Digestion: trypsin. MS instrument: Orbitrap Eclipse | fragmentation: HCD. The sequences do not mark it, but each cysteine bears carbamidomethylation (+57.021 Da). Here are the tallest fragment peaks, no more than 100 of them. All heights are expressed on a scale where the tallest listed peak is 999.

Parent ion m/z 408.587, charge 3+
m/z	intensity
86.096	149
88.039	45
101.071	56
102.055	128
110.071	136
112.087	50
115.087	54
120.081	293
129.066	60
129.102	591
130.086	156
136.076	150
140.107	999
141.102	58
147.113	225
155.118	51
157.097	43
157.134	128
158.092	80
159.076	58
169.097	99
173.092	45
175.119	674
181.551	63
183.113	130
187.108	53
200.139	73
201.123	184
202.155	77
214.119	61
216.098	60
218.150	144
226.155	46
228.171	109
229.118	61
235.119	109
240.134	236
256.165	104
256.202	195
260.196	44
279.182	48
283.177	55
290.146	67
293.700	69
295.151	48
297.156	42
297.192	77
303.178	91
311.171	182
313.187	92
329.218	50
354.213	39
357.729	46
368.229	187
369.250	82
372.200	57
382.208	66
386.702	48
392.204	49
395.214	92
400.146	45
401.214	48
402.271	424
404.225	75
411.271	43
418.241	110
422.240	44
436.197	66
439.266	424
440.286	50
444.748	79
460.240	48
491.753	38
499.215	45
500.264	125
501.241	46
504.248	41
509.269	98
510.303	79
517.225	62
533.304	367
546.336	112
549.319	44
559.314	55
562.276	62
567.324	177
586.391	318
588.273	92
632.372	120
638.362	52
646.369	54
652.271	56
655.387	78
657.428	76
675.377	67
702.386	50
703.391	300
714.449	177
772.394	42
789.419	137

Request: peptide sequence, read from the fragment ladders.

The neutral mass of the precursor (m/z 408.587, 3+) is 1222.739 Da.

y series read C-terminus first; origin at water plus a proton (19.018):
y1 147.113: +128.095 = K
y2 218.150: +71.037 = A
y(n) 402.271: +184.121 = possibly A + L/I (order not shown)
y(n) 586.391: +184.120 = possibly A + L/I (order not shown)
y(n) 657.428: +71.037 = A
y(n) 714.449: +57.021 = G
MH+ exceeds the last y ion by 509.30, corresponding to a stretch that the mass alone does not identify

b series read N-terminus first; origin at a proton (1.007):
b2 226.155: +225.148 = possibly K + P (order not shown)
b3 297.192: +71.037 = A
b4 368.229: +71.037 = A
b5 439.266: +71.037 = A
b6 510.303: +71.037 = A
b7 567.324: +57.021 = G
b8 638.362: +71.038 = A

The steps fix [gap 225.148]AAAAGA[gap 184.120][gap 184.121]AK, where a mass stands for residues that they leave open.

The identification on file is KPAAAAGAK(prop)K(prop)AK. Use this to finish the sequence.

Gap 225.148 -> KP (225.148)
Gap 184.120 -> K(prop) (184.121)
Gap 184.121 -> K(prop) (184.121)
The peptide's calculated mass is 1222.740 Da.

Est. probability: 0.90
Peaks accounted for: y1 = 147.113 | y2 = 218.150 | y3 = 402.271 | y4 = 586.391 | y4(2+) = 293.700 | y5 = 657.428 | y5(2+) = 329.218 | y6 = 714.449 | y6(2+) = 357.729 | b2 = 226.155 | b3 = 297.192 | b4 = 368.229 | b5 = 439.266 | b6 = 510.303 | b7 = 567.324 | b8 = 638.362 | y1-H2O = 129.102 | y1-NH3 = 130.086 | y2-H2O = 200.139 | y2-NH3 = 201.123 | b3-H2O = 279.182 | b5-NH3 = 422.240 | b7-H2O = 549.319 | b8-NH3(2+) = 311.171 | a5 = 411.271 | int AAA = 214.119 | int PAA = 240.134 | int GAK(prop) = 313.187 | int PAAAA = 382.208 | int AK(prop)K(prop) = 440.286